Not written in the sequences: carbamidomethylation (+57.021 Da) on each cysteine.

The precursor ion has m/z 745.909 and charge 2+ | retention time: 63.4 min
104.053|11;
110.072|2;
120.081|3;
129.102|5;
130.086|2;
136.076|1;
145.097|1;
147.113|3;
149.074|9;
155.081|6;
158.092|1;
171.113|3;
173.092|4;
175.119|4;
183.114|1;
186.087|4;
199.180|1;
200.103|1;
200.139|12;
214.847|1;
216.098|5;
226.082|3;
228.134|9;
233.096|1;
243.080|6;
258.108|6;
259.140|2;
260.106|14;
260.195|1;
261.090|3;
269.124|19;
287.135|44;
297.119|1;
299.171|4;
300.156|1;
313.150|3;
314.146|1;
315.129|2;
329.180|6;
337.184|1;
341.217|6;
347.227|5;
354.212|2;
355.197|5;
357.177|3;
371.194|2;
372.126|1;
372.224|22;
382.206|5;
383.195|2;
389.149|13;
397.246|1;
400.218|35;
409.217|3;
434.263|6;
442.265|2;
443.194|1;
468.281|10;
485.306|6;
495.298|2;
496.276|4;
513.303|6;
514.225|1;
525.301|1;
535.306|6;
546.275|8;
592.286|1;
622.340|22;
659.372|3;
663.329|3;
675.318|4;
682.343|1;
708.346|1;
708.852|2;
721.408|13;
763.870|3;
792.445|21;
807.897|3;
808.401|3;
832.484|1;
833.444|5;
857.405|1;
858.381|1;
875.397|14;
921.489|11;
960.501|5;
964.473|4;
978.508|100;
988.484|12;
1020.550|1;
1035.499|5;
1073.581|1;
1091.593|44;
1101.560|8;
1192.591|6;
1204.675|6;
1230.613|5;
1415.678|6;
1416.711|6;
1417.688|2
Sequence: ATNLLGEAVSTSSLK [very strong]
Formula: C63H111N17O24
Matched intensity: 67%
Peak annotations:
y1-H2O	129.102
y1-NH3	130.086
a2	145.097
y1	147.113
b2-H2O	155.081
internal LG	171.113
b2	173.092
internal NL-CO	200.139
internal TN	216.098
internal NL	228.134
internal GEA	258.108
a3	259.140
y2	260.195
b3-H2O	269.124
b3	287.135
internal LGE	300.156
internal TNL	329.180
internal NLL	341.217
y3	347.227
internal GEAV	357.177
internal LGEA	371.194
a4	372.224
b4-H2O	382.206
b4-NH3	383.195
b4	400.218
y4	434.263
internal TNLL	442.265
a5	485.306
b5-NH3	496.276
b5	513.303
y5	535.306
y6	622.340
b7-NH3	682.343
y7	721.408
y8	792.445
y9	921.489
y10-H2O	960.501
y10	978.508
y11-H2O	1073.581
y11	1091.593
y12	1204.675
Likely also present: MQEMVAQGQELIEAEHYAR [z=3] - y1 175.119, b2 260.106, b3 389.149, y3 409.217, y4 546.275, y5 675.318, y7 875.397, y8 988.484, y9 1101.560, y10 1230.613

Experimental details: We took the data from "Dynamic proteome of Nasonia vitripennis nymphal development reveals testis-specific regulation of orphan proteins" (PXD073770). The sample was obtained from Nasonia vitripennis. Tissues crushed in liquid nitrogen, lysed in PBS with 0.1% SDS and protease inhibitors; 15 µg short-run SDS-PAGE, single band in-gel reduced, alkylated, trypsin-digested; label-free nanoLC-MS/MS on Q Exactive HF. The proteins were cleaved with trypsin. Measurements were performed with Q Exactive HF as the instrument.